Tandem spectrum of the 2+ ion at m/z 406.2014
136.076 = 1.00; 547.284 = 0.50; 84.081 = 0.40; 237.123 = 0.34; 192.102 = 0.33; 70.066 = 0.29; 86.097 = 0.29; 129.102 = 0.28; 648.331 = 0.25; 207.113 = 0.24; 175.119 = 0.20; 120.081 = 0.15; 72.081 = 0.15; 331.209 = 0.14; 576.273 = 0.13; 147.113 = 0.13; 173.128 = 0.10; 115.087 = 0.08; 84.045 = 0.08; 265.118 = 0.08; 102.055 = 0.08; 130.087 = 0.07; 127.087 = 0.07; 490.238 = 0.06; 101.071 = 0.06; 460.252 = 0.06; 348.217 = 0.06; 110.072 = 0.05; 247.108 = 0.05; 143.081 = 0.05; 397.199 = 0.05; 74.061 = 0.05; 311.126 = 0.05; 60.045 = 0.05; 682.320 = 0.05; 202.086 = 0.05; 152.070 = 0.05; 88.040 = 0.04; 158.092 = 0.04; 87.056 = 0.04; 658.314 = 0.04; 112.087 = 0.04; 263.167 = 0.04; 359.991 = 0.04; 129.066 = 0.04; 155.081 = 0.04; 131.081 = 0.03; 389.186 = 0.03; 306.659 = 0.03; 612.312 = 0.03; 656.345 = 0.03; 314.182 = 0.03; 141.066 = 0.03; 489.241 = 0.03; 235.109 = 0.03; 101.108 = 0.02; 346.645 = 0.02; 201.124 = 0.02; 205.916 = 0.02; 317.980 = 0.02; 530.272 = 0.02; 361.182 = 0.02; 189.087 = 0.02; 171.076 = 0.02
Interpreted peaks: 60.045 (Imm-S) | 72.081 (Imm-V) | 74.061 (Imm-T) | 84.045 (Imm-E-H2O) | 102.055 (Imm-E) | 112.087 (Imm-R-NH3) | 136.076 (Imm-Y) | 158.092 (y1-NH3) | 171.076 (int TS-H2O) | 175.119 (y1) | 189.087 (int TS) | 237.123 (a2) | 247.108 (b2-H2O) | 265.118 (b2) | 314.182 (y3-NH3) | 331.209 (y3) | 397.199 (prec-H2O++) | 460.252 (y4) | 547.284 (y5) | 648.331 (y6)
Proposed sequence: YTSEGVR
Confidence: 99%
Modified residues: none | Formula: C34H54N10O13 | Intensity explained: 47% | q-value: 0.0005 | Organism: Homo sapiens | Neutral mass: 810.388 Da

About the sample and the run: Biological source: Homo sapiens. Sample conditions: treatment: bait: biotinylated LINC00955 RNA probe. Digested with trypsin. The measurements used Q Exactive HF as the mass spectrometer and HCD for fragmentation.